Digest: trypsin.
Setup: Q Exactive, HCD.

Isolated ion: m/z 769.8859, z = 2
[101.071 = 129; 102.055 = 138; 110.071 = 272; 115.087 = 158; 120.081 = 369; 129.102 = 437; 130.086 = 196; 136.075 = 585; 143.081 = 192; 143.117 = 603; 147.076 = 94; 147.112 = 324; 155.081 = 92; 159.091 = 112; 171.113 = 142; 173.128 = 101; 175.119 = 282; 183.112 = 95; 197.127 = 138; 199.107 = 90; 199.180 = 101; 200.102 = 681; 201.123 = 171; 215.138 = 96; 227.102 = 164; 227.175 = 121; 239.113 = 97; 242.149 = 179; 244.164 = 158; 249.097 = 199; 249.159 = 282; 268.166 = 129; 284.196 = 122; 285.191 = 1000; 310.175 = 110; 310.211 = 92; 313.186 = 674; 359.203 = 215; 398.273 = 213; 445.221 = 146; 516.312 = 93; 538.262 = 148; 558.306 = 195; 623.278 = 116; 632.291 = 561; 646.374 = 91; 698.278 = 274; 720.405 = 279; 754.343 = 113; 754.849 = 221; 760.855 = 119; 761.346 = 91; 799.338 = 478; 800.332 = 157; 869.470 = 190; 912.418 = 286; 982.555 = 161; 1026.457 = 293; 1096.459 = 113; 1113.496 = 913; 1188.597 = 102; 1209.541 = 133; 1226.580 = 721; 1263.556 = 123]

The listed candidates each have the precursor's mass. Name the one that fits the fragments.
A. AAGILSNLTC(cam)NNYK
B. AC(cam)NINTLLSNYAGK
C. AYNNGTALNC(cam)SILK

A, namely AAGILSNLTC(cam)NNYK. Counting the matched b and y ions gives 11 for A, 1 for B and 1 for C.

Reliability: 0.99
What each peak is: a2 (115.087); y1-H2O (129.102); y1-NH3 (130.086); immonium Y (136.075); b2 (143.081); y1 (147.112); b3 (200.102); int(AGI) (242.149); int(GIL) (284.196); a4 (285.191); y2 (310.175); b4 (313.186); y4 (538.262); y6 (799.338); y7 (912.418); y8 (1026.457); y9 (1113.496); y10 (1226.580)